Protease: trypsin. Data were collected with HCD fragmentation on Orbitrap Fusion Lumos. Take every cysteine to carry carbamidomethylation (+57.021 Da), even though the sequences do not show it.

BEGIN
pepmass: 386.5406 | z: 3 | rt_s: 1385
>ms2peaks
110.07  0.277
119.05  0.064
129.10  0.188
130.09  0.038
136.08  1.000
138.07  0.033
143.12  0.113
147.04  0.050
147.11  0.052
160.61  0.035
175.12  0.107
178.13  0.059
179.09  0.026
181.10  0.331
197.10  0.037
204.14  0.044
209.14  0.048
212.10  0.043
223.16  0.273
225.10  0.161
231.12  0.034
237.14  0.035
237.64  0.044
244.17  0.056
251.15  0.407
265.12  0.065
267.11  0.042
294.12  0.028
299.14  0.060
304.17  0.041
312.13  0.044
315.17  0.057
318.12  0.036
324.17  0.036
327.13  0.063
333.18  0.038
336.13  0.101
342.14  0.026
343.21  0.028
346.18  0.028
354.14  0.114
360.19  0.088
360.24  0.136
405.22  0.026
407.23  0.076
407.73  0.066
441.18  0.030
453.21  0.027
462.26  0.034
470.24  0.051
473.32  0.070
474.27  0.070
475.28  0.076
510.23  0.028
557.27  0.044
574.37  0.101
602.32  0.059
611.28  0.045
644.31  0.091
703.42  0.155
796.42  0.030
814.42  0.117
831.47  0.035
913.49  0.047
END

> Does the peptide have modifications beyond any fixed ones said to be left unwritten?
No modification to report.

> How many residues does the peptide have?
Peptide length = 9 residues.

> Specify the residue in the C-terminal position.
R (arginine).

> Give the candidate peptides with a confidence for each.
YYQETLGKR
Confidence in the match: high, 99%

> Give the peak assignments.
175.12 is y1 | 360.24 is y3 | 473.32 is y4 | 574.37 is y5 | 703.42 is y6 | 327.13 is b2 | 343.21 is y3-NH3 | 407.23 is y7-H2O^2 | 407.73 is y7-NH3^2 | 299.14 is a2 | 136.08 is imm. Y

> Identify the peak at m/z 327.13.
m/z 327.13 is labelled b2, which refers to the first 2 residues (YY), charge 1+.

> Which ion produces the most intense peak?
Peak m/z 136.08 -> imm. Y: the immonium ion of tyrosine.